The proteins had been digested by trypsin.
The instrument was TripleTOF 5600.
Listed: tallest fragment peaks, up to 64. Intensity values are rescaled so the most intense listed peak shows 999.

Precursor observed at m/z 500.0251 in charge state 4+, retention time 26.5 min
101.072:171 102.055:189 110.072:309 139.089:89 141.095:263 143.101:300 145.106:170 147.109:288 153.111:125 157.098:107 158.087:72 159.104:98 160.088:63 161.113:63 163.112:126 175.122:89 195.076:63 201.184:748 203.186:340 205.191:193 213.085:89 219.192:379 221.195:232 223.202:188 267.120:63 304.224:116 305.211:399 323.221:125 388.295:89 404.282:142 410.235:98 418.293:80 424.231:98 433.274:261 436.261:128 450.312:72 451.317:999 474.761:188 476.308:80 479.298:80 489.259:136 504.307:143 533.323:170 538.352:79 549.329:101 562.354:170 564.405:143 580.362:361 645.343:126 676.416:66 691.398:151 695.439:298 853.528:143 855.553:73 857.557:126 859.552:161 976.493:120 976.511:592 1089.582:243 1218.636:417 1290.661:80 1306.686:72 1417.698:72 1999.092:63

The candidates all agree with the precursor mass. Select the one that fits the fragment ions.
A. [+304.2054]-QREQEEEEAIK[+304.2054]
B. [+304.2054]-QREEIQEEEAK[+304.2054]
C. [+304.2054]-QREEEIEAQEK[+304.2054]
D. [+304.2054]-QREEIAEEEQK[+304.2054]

C fits best.

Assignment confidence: 99%
Peak labels:
101.072,imm. Q
102.055,imm. E
305.211,intact tag
424.231,b(4)(2+)
433.274,b(1)
451.317,y(1)
562.354,y(2)-H2O
580.362,y(2)
645.343,b(8)(2+)
691.398,y(3)-NH3
976.493,b(5)
1089.582,b(6)
1218.636,b(7)
1417.698,b(9)